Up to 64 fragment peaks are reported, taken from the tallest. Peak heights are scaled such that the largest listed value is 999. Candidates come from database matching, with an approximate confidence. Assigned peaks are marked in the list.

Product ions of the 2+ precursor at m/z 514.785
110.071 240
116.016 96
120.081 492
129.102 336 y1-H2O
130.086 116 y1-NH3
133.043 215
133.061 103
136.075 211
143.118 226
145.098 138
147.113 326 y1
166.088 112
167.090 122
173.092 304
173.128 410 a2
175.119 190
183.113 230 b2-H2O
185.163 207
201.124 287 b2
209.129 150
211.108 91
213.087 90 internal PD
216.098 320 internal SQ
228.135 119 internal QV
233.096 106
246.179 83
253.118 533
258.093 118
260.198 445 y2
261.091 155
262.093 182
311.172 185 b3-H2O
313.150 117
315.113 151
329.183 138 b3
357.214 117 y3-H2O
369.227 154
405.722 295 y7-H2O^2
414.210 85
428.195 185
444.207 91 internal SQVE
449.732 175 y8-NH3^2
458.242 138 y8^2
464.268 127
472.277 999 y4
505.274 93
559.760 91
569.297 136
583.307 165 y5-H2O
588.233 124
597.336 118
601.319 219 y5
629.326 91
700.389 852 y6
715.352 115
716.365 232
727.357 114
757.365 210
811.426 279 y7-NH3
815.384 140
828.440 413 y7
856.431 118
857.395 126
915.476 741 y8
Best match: ISQVEPDIK
Confidence: 0.99
Modifications: none
Formula: C45H77N11O16
Calculated mass: 1027.5550 Da
Share of listed intensity explained: 53%
Cleavages seen: 7 of 8
Source protein: ATP-dependent RNA helicase DDX1 (DDX1, Q92499)
Measured neutral mass: 1027.555 Da
Stretches of unproven order: P6-D7

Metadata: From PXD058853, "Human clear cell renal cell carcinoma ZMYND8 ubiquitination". The specimen is from Homo sapiens. Conditions of this sample: strain: HEK293T; material: cell lysate immunoprecipitate; genotype: overexpression of tagged ZMYND8, ubiquitin and SPOP. The peptides come from proteins digested with trypsin. Instrument = LTQ Orbitrap Elite. Charge deconvolution was applied to those fragments whose charge was readable.